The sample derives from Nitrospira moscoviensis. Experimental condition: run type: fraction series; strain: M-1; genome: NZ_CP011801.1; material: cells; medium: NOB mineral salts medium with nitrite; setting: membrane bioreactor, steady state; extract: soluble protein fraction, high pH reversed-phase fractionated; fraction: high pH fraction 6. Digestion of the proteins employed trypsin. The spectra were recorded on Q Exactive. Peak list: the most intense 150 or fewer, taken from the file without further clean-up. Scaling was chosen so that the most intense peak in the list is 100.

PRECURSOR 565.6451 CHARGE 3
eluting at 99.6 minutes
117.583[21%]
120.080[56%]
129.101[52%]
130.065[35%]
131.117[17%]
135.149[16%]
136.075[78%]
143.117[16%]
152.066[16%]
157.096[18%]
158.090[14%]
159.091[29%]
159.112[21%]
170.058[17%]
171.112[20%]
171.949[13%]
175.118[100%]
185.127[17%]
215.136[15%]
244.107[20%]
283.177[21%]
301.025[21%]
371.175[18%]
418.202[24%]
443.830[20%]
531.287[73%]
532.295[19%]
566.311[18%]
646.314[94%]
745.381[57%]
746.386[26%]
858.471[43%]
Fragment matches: 175.118 -> y1 +R | 418.202 -> y3 +QD | 531.287 -> y4 +L | 646.314 -> y5 +D | 745.381 -> y6 +V | 858.471 -> y7 +L | 244.107 -> b2 +WG | 158.090 -> y1-NH3 | 129.101 -> internal GV-CO | 143.117 -> internal GL-CO | 157.096 -> internal GV | 171.112 -> internal GL | 159.091 -> Imm-W | 532.295 -> y4 13C | 746.386 -> y6 13C
Best match: WGLGLGPGVLVDLQDR (confidence 0.90)
Modified residues: none
Calculated mass: 1693.9152 Da
Precursor mass error: -1.0 ppm
Intensity explained: 59%
Bonds covered: 7 of 15
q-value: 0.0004
Source protein: Uncharacterized protein (NITMOv2_1173, A0A0K2G9R6)
Neutral mass: 1693.913 Da